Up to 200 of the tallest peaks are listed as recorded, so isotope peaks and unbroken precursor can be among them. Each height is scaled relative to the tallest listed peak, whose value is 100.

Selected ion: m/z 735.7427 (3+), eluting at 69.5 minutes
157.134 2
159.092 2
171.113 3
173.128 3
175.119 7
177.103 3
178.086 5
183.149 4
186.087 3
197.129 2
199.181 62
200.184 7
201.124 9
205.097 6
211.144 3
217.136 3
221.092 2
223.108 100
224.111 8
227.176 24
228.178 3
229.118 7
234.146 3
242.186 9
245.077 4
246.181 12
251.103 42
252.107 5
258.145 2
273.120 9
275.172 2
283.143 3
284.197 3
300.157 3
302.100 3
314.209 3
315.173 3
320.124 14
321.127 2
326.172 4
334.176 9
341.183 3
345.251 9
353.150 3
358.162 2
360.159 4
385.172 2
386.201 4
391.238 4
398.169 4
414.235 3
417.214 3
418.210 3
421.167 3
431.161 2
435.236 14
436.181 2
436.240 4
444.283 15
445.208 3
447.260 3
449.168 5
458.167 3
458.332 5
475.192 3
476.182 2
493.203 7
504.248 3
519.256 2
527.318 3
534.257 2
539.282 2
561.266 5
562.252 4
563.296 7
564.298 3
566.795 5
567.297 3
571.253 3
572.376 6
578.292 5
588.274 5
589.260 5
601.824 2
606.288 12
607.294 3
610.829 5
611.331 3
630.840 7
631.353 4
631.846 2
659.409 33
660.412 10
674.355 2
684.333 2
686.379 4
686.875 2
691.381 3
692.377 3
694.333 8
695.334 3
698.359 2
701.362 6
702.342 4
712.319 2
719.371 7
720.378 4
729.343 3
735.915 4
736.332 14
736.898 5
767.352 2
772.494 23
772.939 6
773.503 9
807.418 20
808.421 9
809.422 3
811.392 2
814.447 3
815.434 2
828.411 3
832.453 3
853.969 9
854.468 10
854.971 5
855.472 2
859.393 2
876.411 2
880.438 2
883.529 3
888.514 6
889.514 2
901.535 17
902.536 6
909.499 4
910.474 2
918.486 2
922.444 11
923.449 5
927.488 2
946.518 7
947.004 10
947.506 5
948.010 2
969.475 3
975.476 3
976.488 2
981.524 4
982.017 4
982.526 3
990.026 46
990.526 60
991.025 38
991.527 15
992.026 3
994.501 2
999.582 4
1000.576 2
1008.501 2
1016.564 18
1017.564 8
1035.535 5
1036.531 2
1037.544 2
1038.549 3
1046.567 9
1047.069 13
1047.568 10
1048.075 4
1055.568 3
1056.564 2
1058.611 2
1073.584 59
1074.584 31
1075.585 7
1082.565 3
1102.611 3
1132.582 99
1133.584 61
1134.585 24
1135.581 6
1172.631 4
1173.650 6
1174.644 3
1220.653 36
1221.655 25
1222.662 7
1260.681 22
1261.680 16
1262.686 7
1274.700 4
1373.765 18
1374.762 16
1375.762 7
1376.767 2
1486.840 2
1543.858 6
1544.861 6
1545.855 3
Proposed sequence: ILSGQYGILKPLDLMQPYR
Reliability: near certain, 99%
Could also be: none found
Calculated monoisotopic mass: 2204.2027 Da
Precursor mass error: +1.6 ppm
Explained intensity: 49%
Bond coverage: 16 of 18
Stretches of unproven order: G4-Q5, P17-Y18
Peaks accounted for: [(175.119, "y1"), (199.181, "a2"), (200.184, "a2+i"), (227.176, "b2"), (228.178, "b2+i"), (258.145, "LSG internal"), (273.120, "SGQ internal"), (284.197, "GIL internal"), (314.209, "b3"), (326.172, "PLD internal"), (334.176, "YGI internal"), (360.159, "DLM internal"), (386.201, "LSGQ internal"), (418.210, "y3-NH3"), (435.236, "y3"), (436.181, "SGQY internal"), (436.240, "y3+i"), (447.260, "YGIL internal"), (563.296, "y4"), (564.298, "y4+i"), (566.795, "y9²⁺"), (567.297, "y9²⁺+i"), (630.840, "y10²⁺"), (691.381, "b13-NH3²⁺"), (694.333, "y5"), (695.334, "y5+i"), (698.359, "PLDLMQ internal"), (701.362, "b7-H2O"), (702.342, "b7-NH3"), (719.371, "b7"), (720.378, "b7+i"), (807.418, "y6"), (808.421, "y6+i"), (809.422, "y6+2i"), (814.447, "b8-H2O"), (815.434, "b8-NH3"), (832.453, "b8"), (853.969, "y14²⁺"), (854.468, "y14²⁺+i"), (854.971, "y14²⁺+2i"), (855.472, "y14²⁺+3i"), (922.444, "y7"), (923.449, "y7+i"), (946.518, "y16²⁺"), (981.524, "y17-NH3²⁺"), (982.017, "y17-NH3²⁺+i"), (982.526, "y17-NH3²⁺+2i"), (990.026, "y17²⁺"), (990.526, "y17²⁺+i"), (991.025, "y17²⁺+2i"), (991.527, "y17²⁺+3i"), (1035.535, "y8"), (1036.531, "y8+i"), (1046.567, "y18²⁺"), (1047.069, "y18²⁺+i"), (1047.568, "y18²⁺+2i"), (1048.075, "y18²⁺+3i"), (1132.582, "y9"), (1133.584, "y9+i"), (1134.585, "y9+2i"), (1135.581, "y9+3i"), (1260.681, "y10"), (1261.680, "y10+i"), (1262.686, "y10+2i"), (1373.765, "y11"), (1374.762, "y11+i"), (1375.762, "y11+2i"), (1376.767, "y11+3i"), (1486.840, "y12"), (1543.858, "y13"), (1544.861, "y13+i"), (1545.855, "y13+2i")]

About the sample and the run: organism=Maribacter sp. MAR_2009_72. The sample: strain: MAR_2009_72 (DSM 29384); material: cells; medium: HaHa_100V with 0.3 g/L casamino acids; treatment: galactose; dose: 2 g/L; time: harvest at OD600 0.25. Cleavage enzyme: trypsin. Fragment spectra were generated by HCD and measured on Q Exactive HF.